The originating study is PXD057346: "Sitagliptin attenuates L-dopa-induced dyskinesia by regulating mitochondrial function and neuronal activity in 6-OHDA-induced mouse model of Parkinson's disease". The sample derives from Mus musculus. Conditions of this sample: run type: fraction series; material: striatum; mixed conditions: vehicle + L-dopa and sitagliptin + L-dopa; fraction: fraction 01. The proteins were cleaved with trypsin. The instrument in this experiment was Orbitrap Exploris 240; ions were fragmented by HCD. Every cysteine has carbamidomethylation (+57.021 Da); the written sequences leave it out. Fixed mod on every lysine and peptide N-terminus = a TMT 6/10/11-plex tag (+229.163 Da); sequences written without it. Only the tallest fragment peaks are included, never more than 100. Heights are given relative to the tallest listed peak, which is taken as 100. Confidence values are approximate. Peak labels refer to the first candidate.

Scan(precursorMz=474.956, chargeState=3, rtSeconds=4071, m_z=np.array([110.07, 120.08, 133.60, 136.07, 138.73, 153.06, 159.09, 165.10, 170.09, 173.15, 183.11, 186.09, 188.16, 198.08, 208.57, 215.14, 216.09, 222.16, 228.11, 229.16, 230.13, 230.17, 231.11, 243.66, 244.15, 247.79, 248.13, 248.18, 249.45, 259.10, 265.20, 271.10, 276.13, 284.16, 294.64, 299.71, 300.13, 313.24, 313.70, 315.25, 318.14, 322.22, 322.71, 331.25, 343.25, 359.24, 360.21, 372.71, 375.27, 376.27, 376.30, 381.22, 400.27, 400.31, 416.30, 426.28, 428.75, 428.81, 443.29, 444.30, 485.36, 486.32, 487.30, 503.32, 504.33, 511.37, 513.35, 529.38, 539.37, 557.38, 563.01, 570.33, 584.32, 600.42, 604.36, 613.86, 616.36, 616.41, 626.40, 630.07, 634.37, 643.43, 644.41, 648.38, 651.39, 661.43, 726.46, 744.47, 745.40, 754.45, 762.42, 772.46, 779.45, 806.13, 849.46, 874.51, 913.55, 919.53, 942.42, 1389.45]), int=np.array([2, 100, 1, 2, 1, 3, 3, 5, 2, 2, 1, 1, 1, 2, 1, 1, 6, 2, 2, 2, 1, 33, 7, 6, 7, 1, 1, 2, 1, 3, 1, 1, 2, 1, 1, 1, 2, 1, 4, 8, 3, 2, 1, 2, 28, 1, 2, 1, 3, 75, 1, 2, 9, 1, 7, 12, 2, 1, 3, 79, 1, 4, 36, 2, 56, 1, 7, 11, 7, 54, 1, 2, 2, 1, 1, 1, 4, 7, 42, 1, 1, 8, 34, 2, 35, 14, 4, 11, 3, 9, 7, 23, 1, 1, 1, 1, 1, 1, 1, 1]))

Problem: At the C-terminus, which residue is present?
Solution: K = lysine.

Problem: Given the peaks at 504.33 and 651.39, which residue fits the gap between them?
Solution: Taking the difference yields 147.06, in agreement with phenylalanine (F), residue mass 147.07.

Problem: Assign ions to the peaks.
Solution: immonium F (120.08) | b(2) (444.30) | y(1) (376.27) | y(2) (504.33) | b(3) (557.38) | b(4)-H2O (626.40) | y(2)-NH3 (487.30) | y(3) (651.39) | b(4) (644.41) | tag ion (230.17) | b(1) (343.25) | b(5) (772.46) | b(2)-H2O (426.28) | a(3) (529.38) | a(5) (744.47) | b(5)-H2O (754.45) | a(1) (315.25) | b(3)-H2O (539.37) | a(4) (616.41) | a(2) (416.30) | y(2)-NH3++ (244.15) | y(4)-NH3 (762.42) | int. SQ (216.09) | y(2)-H2O (486.32) | int. SQ-H2O (198.08) | int. QF (276.13) | y(3)-NH3 (634.37) | y(4) (779.45) | int. TL (215.14) | b(6) (919.53) | y(1)-NH3 (359.24) | int. QF-CO (248.13)

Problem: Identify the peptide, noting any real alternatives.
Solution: LTLSQFQK
Probability: 0.99